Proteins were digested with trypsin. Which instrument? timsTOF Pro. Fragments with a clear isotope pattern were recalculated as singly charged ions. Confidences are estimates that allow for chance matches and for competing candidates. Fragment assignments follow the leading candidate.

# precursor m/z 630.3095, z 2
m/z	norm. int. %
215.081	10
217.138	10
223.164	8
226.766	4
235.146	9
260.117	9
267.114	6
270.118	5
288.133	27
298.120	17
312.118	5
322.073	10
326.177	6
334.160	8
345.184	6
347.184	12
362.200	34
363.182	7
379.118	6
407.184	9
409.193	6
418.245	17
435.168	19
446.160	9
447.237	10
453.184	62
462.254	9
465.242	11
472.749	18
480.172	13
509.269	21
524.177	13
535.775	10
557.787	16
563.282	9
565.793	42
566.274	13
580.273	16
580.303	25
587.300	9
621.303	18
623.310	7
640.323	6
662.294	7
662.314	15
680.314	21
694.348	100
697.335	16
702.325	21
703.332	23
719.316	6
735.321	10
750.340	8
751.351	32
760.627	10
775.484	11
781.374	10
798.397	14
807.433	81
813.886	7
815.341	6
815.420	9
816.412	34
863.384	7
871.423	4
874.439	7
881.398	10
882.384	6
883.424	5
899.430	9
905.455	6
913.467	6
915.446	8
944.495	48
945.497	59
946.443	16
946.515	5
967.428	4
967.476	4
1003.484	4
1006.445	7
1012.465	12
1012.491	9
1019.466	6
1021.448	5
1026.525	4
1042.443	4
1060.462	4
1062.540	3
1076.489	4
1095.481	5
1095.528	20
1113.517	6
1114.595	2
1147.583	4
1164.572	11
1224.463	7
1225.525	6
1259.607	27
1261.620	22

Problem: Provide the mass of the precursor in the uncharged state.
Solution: The calculation (m/z − 1.00728) × 2 returns 1258.604 Da.

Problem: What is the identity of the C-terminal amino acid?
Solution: The residue is lysine (K).

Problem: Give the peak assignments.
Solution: {"y3": 362.200, "y4": 509.269, "y5": 580.303, "y6": 694.348, "y7": 807.433, "y8": 944.495, "y8++": 472.749, "y9++": 565.793, "b3": 453.184, "b4": 566.274, "b5": 680.314, "b6": 751.351, "b8": 1012.465, "b9": 1113.517, "y3-NH3": 345.184, "y5-NH3": 563.282, "b2-H2O": 298.120, "b5-H2O": 662.314, "b7-NH3": 881.398, "b9-H2O": 1095.481, "a2": 288.133, "precursor-H2O++": 621.303, "precursor": 1259.607}

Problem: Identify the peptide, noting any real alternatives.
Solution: EWHLNAFNTK
Conf.: 99%

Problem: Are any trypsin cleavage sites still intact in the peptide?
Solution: None present.

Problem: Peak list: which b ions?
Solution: b3, b4, b5, b6, b8 and b9.

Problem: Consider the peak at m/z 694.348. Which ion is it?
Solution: You are looking at y6 at m/z 694.348, which corresponds to the last 6 residues (NAFNTK), charge 1+.